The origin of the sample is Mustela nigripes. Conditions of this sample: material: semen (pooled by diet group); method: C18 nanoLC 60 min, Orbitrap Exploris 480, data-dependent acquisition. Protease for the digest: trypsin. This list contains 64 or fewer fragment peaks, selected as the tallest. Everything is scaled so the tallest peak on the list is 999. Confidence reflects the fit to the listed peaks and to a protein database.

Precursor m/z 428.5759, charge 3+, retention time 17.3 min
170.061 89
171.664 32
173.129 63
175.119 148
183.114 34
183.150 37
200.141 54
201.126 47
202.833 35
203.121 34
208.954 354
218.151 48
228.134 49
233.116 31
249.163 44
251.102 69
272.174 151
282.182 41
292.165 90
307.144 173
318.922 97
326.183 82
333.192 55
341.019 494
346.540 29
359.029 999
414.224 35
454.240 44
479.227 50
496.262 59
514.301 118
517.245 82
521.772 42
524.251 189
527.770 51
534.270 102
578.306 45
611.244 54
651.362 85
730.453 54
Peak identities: y1 at 175.12 | y2 at 272.17 | y5^2+ at 326.18 | y4 at 514.30 | y8^2+ at 521.77 | y9^2+ at 578.31 | y5 at 651.36
Sequence: KLDYIHIEPR
Confidence in the match: 99%
Mods: none; Molecular formula: C59H94N16O16; Calculated monoisotopic mass: 1282.7034 Da; Mass error: +1.9 ppm; Matched intensity: 15%; Bond coverage: 6 of 9; Protein match: Doublecortin domain-containing protein 2C isoform X2 (DCDC2C, A0A8U0SSC9); Protein positions: 94-103